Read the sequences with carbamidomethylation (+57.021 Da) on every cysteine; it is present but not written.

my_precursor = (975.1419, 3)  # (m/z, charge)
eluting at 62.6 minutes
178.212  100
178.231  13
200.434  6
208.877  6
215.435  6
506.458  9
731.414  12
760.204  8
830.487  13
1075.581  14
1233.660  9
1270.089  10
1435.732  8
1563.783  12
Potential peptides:
  LATTACTLGDGEAVGADSGTSSAVSLK[+114.0429]NR: low, 60%
Fragment matches:
| m/z | ion |
|---|---|
| 1075.58 | y9 |
| 830.49 | y6 |
| 731.41 | y5 |
| 1563.78 | y15 |
| 1233.66 | y11 |
| 1435.73 | y13 |

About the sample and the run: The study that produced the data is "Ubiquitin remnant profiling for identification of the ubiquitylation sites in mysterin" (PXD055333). Organism of origin: Homo sapiens. Sample conditions: strain: HEK293T; material: cells; extract: K-ε-GG ubiquitin remnant peptide enrichment. The digestion used trypsin. Setup: Orbitrap Fusion Lumos, HCD.